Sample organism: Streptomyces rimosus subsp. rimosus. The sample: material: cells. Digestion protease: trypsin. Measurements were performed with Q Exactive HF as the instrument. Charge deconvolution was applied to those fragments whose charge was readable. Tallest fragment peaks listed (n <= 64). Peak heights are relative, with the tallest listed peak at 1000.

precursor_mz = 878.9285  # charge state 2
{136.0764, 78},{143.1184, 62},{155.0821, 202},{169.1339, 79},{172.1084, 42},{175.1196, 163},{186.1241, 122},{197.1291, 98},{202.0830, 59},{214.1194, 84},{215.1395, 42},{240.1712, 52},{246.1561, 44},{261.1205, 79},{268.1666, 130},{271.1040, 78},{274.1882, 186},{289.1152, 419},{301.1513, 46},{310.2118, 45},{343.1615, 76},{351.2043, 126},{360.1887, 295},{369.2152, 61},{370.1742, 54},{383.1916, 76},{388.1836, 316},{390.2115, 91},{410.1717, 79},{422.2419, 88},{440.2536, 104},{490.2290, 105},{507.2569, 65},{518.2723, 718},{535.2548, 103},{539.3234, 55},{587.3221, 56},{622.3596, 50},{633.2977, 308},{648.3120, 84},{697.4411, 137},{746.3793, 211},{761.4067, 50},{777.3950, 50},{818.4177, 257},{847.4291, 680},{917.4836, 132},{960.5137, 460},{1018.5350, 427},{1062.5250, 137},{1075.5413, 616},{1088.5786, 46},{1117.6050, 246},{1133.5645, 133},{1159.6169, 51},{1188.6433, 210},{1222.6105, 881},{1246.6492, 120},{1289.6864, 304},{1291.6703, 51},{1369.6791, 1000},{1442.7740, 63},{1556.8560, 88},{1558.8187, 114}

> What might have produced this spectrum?
- SSNVFFDITIDGASAGR (firm, 99%)

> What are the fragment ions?
175.1196 = y1 | 186.1241 = internal NV-CO | 197.1291 = internal IT-H2O | 202.0830 = internal SN | 214.1194 = internal NV | 215.1395 = internal IT | 261.1205 = a3 | 271.1040 = b3-H2O | 289.1152 = b3 | 301.1513 = internal SNV | 360.1887 = a4 | 370.1742 = b4-H2O | 388.1836 = b4 | 390.2115 = y4 | 410.1717 = internal FFD | 507.2569 = a5 | 518.2723 = y6 | 535.2548 = b5 | 633.2977 = y7 | 746.3793 = y8 | 847.4291 = y9 | 960.5137 = y10 | 1075.5413 = y11 | 1222.6105 = y12 | 1369.6791 = y13

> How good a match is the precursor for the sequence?
Taking 878.9287 as the calculated m/z, the error equals -0.2 ppm.

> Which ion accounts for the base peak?
The peak at m/z 1369.6791 is y13: the last 13 residues (FFDITIDGASAGR), charge 1+.

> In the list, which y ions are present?
y1, y4, y6, y7, y8, y9, y10, y11, y12 and y13.